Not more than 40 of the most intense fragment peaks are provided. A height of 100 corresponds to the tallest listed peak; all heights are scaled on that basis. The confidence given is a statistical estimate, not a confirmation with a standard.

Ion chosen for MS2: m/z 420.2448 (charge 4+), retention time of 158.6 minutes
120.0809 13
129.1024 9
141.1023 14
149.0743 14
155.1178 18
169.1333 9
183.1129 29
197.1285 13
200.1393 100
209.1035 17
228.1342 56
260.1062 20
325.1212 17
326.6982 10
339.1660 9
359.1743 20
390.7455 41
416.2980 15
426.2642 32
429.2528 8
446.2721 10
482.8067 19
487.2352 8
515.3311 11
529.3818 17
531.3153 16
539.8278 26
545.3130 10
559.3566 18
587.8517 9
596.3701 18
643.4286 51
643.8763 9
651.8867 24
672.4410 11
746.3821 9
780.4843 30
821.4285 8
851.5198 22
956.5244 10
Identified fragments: 416.2980 y3 | 529.3818 y4 | 643.4286 y5 | 780.4843 y6 | 390.7455 y6 2+ | 851.5198 y7 | 426.2642 y7 2+ | 482.8067 y8 2+ | 539.8278 y9 2+ | 596.3701 y10 2+ | 228.1342 b2 | 359.1743 b3 | 487.2352 b4 | 129.1024 y1-H2O | 531.3153 y9-NH3 2+ | 587.8517 y10-NH3 2+ | 651.8867 y11-NH3 2+ | 200.1393 a2 | 209.1035 internal-AH | 260.1062 internal-MQ
Putative IDs:
1. NLMQLNLAHNILRK (prob. 99%)
Mods: none
Chemical formula: C73H128N24O19S
Theoretical neutral mass: 1676.9508 Da
Share of listed intensity explained: 69%
Source protein: Prolargin (PRELP, P51888)
Measured neutral mass: 1676.950 Da
Order not fixed by the main ion series: N1-L2, L12-K14

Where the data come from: The sample is from Homo sapiens. Recorded for this sample: material: high-grade serous ovarian tumour tissue; clinical group: high-grade serous ovarian cancer. Digest: trypsin. Fragmentation: HCD.